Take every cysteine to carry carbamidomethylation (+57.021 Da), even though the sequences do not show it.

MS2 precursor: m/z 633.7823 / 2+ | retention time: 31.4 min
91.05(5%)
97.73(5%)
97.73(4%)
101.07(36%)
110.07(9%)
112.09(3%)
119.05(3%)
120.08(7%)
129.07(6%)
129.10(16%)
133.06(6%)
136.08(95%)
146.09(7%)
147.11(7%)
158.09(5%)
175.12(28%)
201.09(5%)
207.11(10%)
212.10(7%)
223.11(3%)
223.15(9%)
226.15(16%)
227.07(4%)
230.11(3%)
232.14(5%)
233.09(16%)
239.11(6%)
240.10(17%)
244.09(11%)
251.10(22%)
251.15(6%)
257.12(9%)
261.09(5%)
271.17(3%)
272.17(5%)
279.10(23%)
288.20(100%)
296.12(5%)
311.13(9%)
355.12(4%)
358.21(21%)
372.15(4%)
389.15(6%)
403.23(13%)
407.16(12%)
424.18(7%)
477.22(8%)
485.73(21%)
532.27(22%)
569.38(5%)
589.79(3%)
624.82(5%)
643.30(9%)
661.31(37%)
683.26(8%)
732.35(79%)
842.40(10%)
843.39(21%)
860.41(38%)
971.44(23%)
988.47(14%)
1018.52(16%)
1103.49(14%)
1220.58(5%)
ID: YDQQAEEDLR
Posterior probability: 99%
Formula: C52H79N15O22
Precursor mass error: -1.9 ppm
Bond coverage: 9 of 9
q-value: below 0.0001
Protein: Calponin-3 (Cnn3, Q9DAW9)
Protein's organism: Mus musculus
Residues the ladder does not order: none
Peak identities:
91.05(5%) "unassigned"
97.73(5%) "unassigned"
97.73(4%) "unassigned"
101.07(36%) "imm Q"
110.07(9%) "unassigned"
112.09(3%) "imm R-NH3"
119.05(3%) "unassigned"
120.08(7%) "unassigned"
129.07(6%) "unassigned"
129.10(16%) "unassigned"
133.06(6%) "unassigned"
136.08(95%) "imm Y"
146.09(7%) "unassigned"
147.11(7%) "unassigned"
158.09(5%) "y1-NH3"
175.12(28%) "y1"
201.09(5%) "internal AE"
207.11(10%) "unassigned"
212.10(7%) "unassigned"
223.11(3%) "unassigned"
223.15(9%) "unassigned"
226.15(16%) "unassigned"
227.07(4%) "unassigned"
230.11(3%) "unassigned"
232.14(5%) "unassigned"
233.09(16%) "unassigned"
239.11(6%) "unassigned"
240.10(17%) "unassigned"
244.09(11%) "internal DQ"
251.10(22%) "a2"
251.15(6%) "unassigned"
257.12(9%) "internal QQ"
261.09(5%) "b2-H2O"
271.17(3%) "y2-NH3"
272.17(5%) "unassigned"
279.10(23%) "b2"
288.20(100%) "y2"
296.12(5%) "unassigned"
311.13(9%) "unassigned"
355.12(4%) "unassigned"
358.21(21%) "unassigned"
372.15(4%) "internal DQQ"
389.15(6%) "b3-H2O"
403.23(13%) "y3"
407.16(12%) "b3"
424.18(7%) "unassigned"
477.22(8%) "unassigned"
485.73(21%) "y8-H2O 2+"
532.27(22%) "y4"
569.38(5%) "unassigned"
589.79(3%) "unassigned"
624.82(5%) "unassigned"
643.30(9%) "y5-H2O"
661.31(37%) "y5"
683.26(8%) "unassigned"
732.35(79%) "y6"
842.40(10%) "y7-H2O"
843.39(21%) "y7-NH3"
860.41(38%) "y7"
971.44(23%) "y8-NH3"
988.47(14%) "y8"
1018.52(16%) "unassigned"
1103.49(14%) "y9"
1220.58(5%) "unassigned"

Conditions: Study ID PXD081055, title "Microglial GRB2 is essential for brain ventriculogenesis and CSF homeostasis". Derived from Mus musculus. Experimental condition: material: whole brain; genotype: microglia-specific Grb2 knockout (Cx3cr1-Cre Grb2 fl/fl); health: hydrocephalus. Peptides were generated by digestion with trypsin. Tandem mass spectra were obtained on Q Exactive Plus by means of HCD fragmentation.